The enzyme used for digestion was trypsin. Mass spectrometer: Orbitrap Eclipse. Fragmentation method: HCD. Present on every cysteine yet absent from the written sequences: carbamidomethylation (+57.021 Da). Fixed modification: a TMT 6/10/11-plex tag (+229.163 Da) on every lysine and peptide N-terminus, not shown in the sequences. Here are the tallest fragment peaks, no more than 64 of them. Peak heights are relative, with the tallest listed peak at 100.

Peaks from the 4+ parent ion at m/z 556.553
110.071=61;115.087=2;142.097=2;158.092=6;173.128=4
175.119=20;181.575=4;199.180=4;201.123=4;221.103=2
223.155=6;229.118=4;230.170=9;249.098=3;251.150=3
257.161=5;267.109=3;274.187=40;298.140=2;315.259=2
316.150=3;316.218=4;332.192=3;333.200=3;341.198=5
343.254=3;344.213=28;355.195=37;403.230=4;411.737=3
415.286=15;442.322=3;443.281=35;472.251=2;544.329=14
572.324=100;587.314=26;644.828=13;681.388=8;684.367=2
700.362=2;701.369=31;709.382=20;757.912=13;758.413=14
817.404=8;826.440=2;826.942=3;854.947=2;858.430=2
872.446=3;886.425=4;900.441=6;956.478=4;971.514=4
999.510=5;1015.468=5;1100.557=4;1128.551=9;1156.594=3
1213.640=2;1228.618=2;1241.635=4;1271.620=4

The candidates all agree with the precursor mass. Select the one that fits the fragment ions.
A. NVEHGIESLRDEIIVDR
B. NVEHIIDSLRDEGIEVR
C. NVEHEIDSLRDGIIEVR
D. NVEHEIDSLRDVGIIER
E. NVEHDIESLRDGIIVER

B, peptide NVEHIIDSLRDEGIEVR. The matched b and y ions number 8 for A, 15 for B, 10 for C, 8 for D and 9 for E.

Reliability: 0.99
Ions assigned: 110.071 is imm. H, 158.092 is y1-NH3, 173.128 is int(SL-CO), 175.119 is y1, 201.123 is int(SL), 223.155 is int(HI-CO), 229.118 is int(VE), 230.170 is whole tag, 249.098 is int(EH-H2O), 251.150 is int(HI), 257.161 is y2-NH3, 267.109 is int(EH), 274.187 is y2, 298.140 is int(IDS-H2O), 316.150 is int(IDS), 316.218 is a1, 344.213 is b1, 355.195 is b4^2+, 403.230 is y3, 411.737 is b5^2+, 415.286 is a2, 443.281 is b2, 472.251 is int(DSLR), 544.329 is a3, 572.324 is b3, 587.314 is y10^2+, 644.828 is y11^2+, 681.388 is a4, 684.367 is y6-H2O, 701.369 is y12^2+, 709.382 is b4, 757.912 is y13^2+, 758.413 is y13^2+ iso1, 817.404 is y7, 826.440 is y14^2+, 826.942 is y14^2+ iso1, 956.478 is y8-NH3, 1156.594 is y10-NH3, 1271.620 is y11-NH3